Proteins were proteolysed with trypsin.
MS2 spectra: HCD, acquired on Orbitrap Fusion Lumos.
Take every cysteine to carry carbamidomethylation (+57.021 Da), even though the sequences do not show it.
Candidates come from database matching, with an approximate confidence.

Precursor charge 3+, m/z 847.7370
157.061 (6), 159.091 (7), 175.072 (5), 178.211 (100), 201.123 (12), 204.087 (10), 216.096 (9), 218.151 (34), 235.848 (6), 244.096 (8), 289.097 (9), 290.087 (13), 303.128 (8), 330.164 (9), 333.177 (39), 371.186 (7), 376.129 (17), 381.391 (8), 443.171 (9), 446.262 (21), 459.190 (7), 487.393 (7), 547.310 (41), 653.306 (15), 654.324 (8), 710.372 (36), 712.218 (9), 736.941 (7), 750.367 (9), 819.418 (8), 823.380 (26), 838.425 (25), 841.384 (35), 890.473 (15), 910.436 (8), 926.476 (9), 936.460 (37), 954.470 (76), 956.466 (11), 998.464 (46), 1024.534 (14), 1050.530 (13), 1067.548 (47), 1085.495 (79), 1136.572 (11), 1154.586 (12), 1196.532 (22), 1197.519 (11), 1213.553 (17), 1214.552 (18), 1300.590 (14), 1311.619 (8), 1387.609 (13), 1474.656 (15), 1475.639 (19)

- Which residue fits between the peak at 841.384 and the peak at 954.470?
  The peaks are 113.086 apart, matching leucine or isoleucine (L/I) with residue mass 113.084.

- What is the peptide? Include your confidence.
  - GM[Oxidation]THPLSTLISSSQSCQYTLDAK (very strong)

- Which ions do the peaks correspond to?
  157.061 internal-SS-18, 175.072 internal-SS, 201.123 y2-17, 216.096 internal-SQ, 218.151 y2, 289.097 internal-CQ, 303.128 internal-SSQ, 330.164 internal-TLD, 333.177 y3, 376.129 internal-QSC, 443.171 b4, 446.262 y4, 547.310 y5, 653.306 b6, 710.372 y6, 823.380 b8-18, 838.425 y7, 841.384 b8, 890.473 b9-64, 926.476 a9, 936.460 b9-18, 954.470 b9, 998.464 y8, 1067.548 b10, 1085.495 y9, 1136.572 b11-18, 1154.586 b11, 1196.532 y10-17, 1213.553 y10, 1214.552 y10 isotope, 1300.590 y11, 1387.609 y12, 1474.656 y13

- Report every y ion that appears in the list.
  y2, y3, y4, y5, y6, y7, y8, y9, y10, y11, y12 and y13.